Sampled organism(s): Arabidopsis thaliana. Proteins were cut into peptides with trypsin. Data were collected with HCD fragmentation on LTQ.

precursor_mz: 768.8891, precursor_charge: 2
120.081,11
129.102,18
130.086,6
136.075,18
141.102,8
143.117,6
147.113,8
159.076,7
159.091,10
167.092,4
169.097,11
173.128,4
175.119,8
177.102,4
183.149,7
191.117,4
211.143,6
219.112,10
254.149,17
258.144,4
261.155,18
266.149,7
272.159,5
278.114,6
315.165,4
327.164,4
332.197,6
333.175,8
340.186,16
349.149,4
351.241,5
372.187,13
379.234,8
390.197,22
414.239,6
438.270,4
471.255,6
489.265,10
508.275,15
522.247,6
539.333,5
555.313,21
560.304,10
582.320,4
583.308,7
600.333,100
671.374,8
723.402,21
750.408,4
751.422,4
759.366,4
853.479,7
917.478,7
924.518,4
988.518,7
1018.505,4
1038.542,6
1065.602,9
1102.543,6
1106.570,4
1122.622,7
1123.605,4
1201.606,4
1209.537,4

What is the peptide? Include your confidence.
ASIYNAM[+15.9949]PLAGVE[+57.0215]K
Estimated confidence: fairly confident

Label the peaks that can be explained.
129.102 → y1-H2O
130.086 → y1-NH3
136.075 → Imm-Y
147.113 → y1
159.076 → b2
254.149 → b3-H2O
272.159 → b3
315.165 → y2-H2O
333.175 → y2
349.149 → int(YNA)
414.239 → y3-H2O
438.270 → int(PLAGV)
471.255 → y4-H2O
489.265 → y4
560.304 → y5
853.479 → y8-CH4SO
917.478 → y8
924.518 → y9-CH4SO
988.518 → y9
1102.543 → y10

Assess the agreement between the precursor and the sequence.
-1.1 ppm, based on a calculated m/z of 768.8900.

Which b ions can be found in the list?
b2 and b3.

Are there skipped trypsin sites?
No missed cleavages.